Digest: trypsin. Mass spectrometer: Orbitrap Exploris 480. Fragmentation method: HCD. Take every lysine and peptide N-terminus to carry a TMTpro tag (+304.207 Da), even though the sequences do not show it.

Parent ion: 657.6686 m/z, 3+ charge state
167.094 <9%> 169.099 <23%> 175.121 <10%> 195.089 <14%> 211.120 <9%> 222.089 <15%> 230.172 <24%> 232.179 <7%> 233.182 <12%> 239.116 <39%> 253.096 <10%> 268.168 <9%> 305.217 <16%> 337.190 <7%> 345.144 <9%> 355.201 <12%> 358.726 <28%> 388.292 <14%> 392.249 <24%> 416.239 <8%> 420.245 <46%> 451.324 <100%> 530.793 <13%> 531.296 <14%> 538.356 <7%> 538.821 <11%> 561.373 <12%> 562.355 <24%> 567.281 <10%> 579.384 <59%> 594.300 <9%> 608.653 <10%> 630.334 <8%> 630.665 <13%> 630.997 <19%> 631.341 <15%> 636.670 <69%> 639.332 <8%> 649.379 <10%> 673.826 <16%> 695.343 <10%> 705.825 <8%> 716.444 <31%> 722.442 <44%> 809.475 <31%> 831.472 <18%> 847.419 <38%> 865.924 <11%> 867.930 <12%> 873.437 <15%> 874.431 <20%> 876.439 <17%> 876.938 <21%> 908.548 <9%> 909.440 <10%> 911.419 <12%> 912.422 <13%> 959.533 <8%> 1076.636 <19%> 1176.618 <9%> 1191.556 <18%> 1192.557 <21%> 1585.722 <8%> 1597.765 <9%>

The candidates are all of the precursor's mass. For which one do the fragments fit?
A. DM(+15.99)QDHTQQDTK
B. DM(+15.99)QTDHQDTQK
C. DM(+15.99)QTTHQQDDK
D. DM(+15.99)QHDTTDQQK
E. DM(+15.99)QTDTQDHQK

E, peptide DM(+15.99)QTDTQDHQK.

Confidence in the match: confident
Labelled peaks:
- cleaved tag, 305.217
- internal QTD, 345.144
- y3++, 358.726
- a1, 392.249
- y4++, 416.239
- b1, 420.245
- y1, 451.324
- y6++, 530.793
- y6++ isotope, 531.296
- y2-H2O, 561.373
- y2-NH3, 562.355
- b2, 567.281
- y2, 579.384
- b3-CH4SO, 631.341
- b3, 695.343
- y3, 716.444
- y4, 831.472
- b5-CH4SO, 847.419
- b5, 911.419
- b5 isotope, 912.422
- y5, 959.533
- b8-CH4SO, 1191.556
- b8-CH4SO isotope, 1192.557